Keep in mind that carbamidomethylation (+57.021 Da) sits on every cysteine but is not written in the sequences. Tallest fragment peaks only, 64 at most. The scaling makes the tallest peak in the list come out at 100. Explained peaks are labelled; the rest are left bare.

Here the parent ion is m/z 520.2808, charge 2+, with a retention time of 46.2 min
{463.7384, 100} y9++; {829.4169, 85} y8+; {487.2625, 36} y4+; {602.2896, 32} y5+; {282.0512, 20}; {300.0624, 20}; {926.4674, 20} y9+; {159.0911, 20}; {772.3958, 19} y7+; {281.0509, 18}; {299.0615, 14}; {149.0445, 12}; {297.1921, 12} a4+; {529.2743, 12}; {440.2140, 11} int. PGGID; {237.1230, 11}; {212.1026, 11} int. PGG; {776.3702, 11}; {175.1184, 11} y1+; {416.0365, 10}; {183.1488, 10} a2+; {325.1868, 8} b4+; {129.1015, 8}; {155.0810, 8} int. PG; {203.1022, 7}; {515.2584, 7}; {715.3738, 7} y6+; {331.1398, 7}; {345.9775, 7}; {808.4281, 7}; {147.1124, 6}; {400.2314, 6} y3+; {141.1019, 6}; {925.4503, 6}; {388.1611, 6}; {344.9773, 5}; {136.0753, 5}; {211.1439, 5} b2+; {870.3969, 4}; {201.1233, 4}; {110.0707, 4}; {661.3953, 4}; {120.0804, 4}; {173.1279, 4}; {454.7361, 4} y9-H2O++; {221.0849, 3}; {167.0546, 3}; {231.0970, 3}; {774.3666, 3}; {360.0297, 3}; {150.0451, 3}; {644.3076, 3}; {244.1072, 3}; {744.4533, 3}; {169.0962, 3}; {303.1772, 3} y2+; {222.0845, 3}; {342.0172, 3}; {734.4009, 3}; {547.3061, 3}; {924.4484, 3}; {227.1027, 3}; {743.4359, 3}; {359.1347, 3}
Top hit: LPGGIDSPQR - secure
Molecular formula: C44H74N14O15; Monoisotopic mass: 1038.5458 Da; Explained intensity: 56%; Bonds covered: 9 of 9; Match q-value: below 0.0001; From protein: Mycolipanoate synthase (msl3, A0A089QRB9); Organism: Mycobacterium tuberculosis; Neutral mass: 1038.547 Da; Stretches of unproven order: none

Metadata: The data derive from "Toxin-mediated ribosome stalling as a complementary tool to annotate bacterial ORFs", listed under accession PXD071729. Derived from Mycobacterium tuberculosis H37Rv. Proteins were proteolysed with trypsin. Tandem mass spectra were obtained on Orbitrap Eclipse.